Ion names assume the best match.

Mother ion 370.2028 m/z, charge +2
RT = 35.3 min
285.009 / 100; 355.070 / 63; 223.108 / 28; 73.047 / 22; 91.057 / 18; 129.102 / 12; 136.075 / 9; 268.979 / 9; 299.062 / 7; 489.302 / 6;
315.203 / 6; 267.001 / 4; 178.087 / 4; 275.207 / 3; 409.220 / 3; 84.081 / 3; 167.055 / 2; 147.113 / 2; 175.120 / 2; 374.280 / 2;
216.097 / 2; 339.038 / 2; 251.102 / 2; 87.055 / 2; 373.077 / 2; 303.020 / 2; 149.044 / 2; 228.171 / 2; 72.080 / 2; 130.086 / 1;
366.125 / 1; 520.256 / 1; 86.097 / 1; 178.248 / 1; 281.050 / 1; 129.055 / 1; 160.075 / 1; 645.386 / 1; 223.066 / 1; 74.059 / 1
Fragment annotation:
m/z 223.108: y2 +GF
m/z 228.171: b2 +KV
m/z 315.203: b3 +S
m/z 72.080: immonium V
m/z 74.059: immonium T
m/z 84.081: immonium K-17
Best match: KVSTTGF, probability 0.75

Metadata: Sample details: organism: Saccharomyces cerevisiae. The peptides result from digestion with trypsin. Fragmentation technique: HCD.